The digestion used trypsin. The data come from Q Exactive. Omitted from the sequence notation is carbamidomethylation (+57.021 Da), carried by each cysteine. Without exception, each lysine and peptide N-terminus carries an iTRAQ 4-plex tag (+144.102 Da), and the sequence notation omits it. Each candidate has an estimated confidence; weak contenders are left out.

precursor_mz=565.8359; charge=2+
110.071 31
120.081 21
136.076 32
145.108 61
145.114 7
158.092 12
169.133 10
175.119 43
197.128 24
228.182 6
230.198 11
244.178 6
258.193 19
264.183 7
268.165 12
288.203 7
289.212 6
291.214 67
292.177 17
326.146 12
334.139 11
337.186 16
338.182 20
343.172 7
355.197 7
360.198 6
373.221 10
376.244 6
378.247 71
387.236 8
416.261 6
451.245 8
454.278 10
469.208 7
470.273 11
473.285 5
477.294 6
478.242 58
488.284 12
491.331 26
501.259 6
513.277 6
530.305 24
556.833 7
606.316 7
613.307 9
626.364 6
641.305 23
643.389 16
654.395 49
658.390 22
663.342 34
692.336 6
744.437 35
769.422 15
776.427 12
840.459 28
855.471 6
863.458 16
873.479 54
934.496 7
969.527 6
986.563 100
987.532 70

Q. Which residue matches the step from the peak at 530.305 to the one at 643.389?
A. A residue mass of 113.084, that of leucine or isoleucine (L/I), matches the observed gap of 113.084.

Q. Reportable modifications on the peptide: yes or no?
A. None.

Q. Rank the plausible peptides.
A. LETLGIGQR (99%)

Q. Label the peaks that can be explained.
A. 175.119: y1 +R, 360.198: y3 +GQ, 473.285: y4 +I, 530.305: y5 +G, 643.389: y6 +L, 744.437: y7 +T, 873.479: y8 +E, 258.193: b1 +L, 387.236: b2 +E, 488.284: b3 +T, 658.390: b5 +LG, 158.092: y1-NH3, 343.172: y3-NH3, 513.277: y5-NH3, 626.364: y6-NH3, 855.471: y8-H2O, 470.273: b3-H2O, 230.198: a1, 556.833: precursor-H2O++, 145.108: intact tag